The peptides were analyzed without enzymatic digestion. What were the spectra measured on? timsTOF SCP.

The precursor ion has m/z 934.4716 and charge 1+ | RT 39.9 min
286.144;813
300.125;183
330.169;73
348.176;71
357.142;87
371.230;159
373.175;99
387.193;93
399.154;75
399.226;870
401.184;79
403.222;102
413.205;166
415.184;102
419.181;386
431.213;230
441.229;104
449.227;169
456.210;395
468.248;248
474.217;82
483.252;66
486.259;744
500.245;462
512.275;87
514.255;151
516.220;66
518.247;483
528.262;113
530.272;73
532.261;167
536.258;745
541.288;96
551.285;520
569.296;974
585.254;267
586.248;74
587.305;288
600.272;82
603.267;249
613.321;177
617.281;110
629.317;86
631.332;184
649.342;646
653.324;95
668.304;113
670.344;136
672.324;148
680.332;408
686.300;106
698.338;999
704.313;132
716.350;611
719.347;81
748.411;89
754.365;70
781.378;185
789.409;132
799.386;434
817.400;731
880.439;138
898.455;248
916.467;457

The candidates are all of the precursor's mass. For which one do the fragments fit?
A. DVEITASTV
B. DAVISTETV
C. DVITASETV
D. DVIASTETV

B = DAVISTETV. Totals of matched b and y ions: 3 for A, 11 for B, 4 for C and 8 for D.

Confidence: secure, 99%
Matched peaks: y3 348.176; y4 449.227; y5 536.258; y6 649.342; y7 748.411; b3 286.144; b4 399.226; b5 486.259; b6 587.305; b7 716.350; b8 817.400; y3-18 330.169; y4-18 431.213; y5-18 518.247; y6-18 631.332; b5-18 468.248; b6-18 569.296; b7-18 698.338; b8-18 799.386; a4 371.230; a8 789.409; prec-18 916.467; int. STET 419.181